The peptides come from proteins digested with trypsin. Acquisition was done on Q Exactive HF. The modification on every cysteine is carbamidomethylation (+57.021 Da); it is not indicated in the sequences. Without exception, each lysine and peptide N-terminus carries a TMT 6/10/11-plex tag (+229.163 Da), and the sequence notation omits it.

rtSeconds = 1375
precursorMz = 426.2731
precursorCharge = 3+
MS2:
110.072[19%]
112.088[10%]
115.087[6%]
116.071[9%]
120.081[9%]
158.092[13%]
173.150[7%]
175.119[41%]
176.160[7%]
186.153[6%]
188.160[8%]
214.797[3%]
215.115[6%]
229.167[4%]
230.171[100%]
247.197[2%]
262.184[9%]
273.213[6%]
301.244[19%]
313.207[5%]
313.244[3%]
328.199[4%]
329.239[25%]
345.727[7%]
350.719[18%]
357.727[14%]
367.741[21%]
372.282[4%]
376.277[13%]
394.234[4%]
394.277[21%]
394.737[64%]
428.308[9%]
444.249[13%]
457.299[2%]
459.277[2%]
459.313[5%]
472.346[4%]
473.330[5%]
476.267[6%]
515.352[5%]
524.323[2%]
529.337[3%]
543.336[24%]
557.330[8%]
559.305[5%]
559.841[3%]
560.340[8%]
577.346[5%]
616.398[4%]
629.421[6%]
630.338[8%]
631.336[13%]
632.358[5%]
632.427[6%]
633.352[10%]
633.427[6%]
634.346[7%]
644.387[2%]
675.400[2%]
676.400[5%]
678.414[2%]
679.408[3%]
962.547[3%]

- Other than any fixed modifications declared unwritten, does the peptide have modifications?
  No, there is none to report.

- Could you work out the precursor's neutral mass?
  1275.797 Da, obtained as 3 × (m/z − 1.00728).

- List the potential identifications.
  1) VVDTTKR (prob. 0.95)

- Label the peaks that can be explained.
  175.119 -> y_1 | 633.427 -> y_3 | 367.741 -> y_4++ | 329.239 -> b_1 | 428.308 -> b_2 | 543.336 -> b_3 | 644.387 -> b_4 | 158.092 -> y_1-NH3 | 515.352 -> y_2-NH3 | 616.398 -> y_3-NH3 | 301.244 -> a_1 | 112.088 -> immonium R-NH3 | 230.171 -> cleaved tag

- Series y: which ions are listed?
  y1, y3 and y4.

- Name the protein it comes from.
  Titin (Ttn, A2ASS6), residues 31139 to 31145.

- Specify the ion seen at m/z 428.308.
  Peak at m/z 428.308, assigned b_2: the first 2 residues (VV), charge 1+.